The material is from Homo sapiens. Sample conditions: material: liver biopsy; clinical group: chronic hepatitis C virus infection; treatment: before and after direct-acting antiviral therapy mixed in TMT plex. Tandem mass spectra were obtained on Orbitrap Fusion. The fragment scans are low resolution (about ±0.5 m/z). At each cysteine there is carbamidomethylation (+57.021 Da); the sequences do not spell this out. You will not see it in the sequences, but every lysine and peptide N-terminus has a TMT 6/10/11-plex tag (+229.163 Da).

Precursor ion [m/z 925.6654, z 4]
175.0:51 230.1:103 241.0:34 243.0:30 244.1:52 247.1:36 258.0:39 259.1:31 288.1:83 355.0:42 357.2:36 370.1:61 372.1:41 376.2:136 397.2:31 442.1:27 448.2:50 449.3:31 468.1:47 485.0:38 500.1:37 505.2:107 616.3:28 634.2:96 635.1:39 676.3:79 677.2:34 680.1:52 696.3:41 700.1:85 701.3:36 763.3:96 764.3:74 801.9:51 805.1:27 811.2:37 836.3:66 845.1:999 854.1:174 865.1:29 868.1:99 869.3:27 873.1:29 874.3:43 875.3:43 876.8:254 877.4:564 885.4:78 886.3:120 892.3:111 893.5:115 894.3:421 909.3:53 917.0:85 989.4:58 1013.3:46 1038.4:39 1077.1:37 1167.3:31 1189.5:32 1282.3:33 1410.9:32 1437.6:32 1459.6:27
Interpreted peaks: no ion series assigned
First choice: no peptide assigned